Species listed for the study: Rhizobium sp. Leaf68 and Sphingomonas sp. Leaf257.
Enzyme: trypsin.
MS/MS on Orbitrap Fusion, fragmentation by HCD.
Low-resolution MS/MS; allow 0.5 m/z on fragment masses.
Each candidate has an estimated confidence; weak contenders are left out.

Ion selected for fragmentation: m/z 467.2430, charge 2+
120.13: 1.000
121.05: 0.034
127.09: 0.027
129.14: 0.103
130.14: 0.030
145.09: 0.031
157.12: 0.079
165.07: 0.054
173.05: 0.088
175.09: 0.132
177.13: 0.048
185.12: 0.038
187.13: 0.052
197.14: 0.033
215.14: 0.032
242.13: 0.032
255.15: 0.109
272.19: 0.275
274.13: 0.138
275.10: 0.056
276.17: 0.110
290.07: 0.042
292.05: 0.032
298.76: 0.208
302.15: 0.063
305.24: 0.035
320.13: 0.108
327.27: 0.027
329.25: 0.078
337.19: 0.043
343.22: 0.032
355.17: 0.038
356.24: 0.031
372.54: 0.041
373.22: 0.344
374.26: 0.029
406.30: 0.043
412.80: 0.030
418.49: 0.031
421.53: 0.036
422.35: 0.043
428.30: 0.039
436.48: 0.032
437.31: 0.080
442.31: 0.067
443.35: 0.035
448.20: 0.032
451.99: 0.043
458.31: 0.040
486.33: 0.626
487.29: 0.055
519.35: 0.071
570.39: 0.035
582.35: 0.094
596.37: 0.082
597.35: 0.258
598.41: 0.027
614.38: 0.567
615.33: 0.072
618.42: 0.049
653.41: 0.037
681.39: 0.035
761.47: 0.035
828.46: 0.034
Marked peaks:
m/z 175.09: y1
m/z 272.19: y2
m/z 373.22: y3
m/z 486.33: y4
m/z 614.38: y5
m/z 761.47: y6
m/z 173.05: b2
m/z 320.13: b3
m/z 448.20: b4
m/z 157.12: y1-H2O
m/z 255.15: y2-NH3
m/z 355.17: y3-H2O
m/z 596.37: y5-H2O
m/z 597.35: y5-NH3
m/z 298.76: y5-H2O++
m/z 302.15: b3-H2O
m/z 145.09: a2
m/z 292.05: a3
m/z 120.13: Imm-F
m/z 374.26: y3 isotope
m/z 487.29: y4 isotope
m/z 598.41: y5-NH3 isotope
m/z 615.33: y5 isotope
Top hit: DGFQLTPR, high
Molecular formula: C41H64N12O13; Calculated mass: 932.4716 Da; Matched intensity: 68%; Cleavages seen: 6 of 7; Protein: Glutathione hydrolase proenzyme (ggt, A0ABU5LMB8); Location: 130-137; Observed mass: 932.471 Da; Order taken from the database: D1-G2